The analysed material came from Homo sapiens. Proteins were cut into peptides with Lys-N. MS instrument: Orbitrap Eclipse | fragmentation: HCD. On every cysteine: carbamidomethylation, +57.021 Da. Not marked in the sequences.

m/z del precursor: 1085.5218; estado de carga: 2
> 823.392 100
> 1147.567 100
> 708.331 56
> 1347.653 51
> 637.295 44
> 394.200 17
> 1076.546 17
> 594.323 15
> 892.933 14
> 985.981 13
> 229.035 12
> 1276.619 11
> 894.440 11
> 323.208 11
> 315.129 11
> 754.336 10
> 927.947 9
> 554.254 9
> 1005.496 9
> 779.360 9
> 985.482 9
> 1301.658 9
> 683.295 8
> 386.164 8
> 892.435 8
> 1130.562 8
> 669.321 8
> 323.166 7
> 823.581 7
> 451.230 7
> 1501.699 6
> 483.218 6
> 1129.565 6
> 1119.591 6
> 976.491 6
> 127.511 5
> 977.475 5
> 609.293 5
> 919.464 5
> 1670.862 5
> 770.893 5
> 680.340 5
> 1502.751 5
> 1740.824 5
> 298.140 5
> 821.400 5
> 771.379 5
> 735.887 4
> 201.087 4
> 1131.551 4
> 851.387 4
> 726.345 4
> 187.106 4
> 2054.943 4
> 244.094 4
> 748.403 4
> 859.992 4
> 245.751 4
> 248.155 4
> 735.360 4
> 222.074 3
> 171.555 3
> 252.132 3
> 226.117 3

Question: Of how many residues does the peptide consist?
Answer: Residue count: 23.

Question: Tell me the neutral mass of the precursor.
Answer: The m/z less the proton mass (1.00728), all multiplied by 2, is 2169.029 Da.

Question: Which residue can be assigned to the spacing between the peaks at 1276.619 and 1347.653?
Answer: Spacing 71.034 -> alanine (A), residue mass 71.037.

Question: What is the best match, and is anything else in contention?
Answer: AEPPKAPEQEQAAPGPAAGGEAP - almost certain, 99%

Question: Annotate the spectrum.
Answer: 187.11 -> y2+; 669.32 -> y8+; 726.35 -> y9+; 823.39 -> y10+; 894.44 -> y11+; 985.48 -> y21++; 201.09 -> b2+; 298.14 -> b3+; 594.32 -> b6+; 1276.62 -> b12+; 1347.65 -> b13+; 1501.70 -> b15+; 1740.82 -> b18+; 927.95 -> b20++; 2054.94 -> b22+; 483.22 -> y6-H2O+; 554.25 -> y7-H2O+; 708.33 -> y9-H2O+; 976.49 -> y21-H2O++; 226.12 -> internal APG; 244.09 -> internal GGE; 252.13 -> internal PGP; 315.13 -> internal AGGE; 323.21 -> internal PPK; 386.16 -> internal QEQ; 451.23 -> internal PGPAAG; 683.30 -> internal PEQEQA; 985.98 -> y21++ 13C

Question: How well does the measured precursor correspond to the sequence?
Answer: Calc. m/z 1085.5242, error -2.2 ppm.